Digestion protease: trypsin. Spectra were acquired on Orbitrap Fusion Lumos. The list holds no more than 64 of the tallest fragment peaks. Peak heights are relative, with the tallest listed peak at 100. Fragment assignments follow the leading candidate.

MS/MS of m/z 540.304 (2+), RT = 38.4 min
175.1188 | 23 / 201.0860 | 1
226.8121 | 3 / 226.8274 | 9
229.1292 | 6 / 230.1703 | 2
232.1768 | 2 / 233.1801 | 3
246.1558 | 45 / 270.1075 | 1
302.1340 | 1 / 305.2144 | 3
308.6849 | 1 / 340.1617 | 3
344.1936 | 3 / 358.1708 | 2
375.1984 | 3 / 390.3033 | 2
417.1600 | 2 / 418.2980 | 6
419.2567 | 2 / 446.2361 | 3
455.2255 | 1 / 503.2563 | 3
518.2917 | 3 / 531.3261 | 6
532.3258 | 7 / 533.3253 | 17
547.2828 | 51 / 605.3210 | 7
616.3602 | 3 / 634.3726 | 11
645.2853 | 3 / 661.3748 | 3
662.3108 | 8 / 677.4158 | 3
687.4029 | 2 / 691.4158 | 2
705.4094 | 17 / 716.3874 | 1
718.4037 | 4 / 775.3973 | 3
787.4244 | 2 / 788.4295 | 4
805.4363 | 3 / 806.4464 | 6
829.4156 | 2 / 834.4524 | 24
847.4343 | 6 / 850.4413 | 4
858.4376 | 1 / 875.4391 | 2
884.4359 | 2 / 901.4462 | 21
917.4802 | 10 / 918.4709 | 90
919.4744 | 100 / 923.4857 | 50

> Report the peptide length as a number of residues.
It contains 7 residues.

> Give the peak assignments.
175.1188: y1
229.1292: y2-NH3
246.1558: y2
302.1340: internal-TAE
305.2144: whole tag
358.1708: y3-NH3
375.1984: y3
390.3033: a1
417.1600: internal-DTAE
418.2980: b1
446.2361: y4
533.3253: b2
547.2828: y5
616.3602: b3-H2O
634.3726: b3
645.2853: y6-NH3
662.3108: y6
677.4158: a4
687.4029: b4-H2O
705.4094: b4
834.4524: b5

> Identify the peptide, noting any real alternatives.
[TMTpro]-LDTAEAR (99%)
Likely co-fragmented peptide: [TMTpro]-NEGISVR [z=2] - y5 531.3261, b3 605.3210, b4 718.4037, b5 805.4363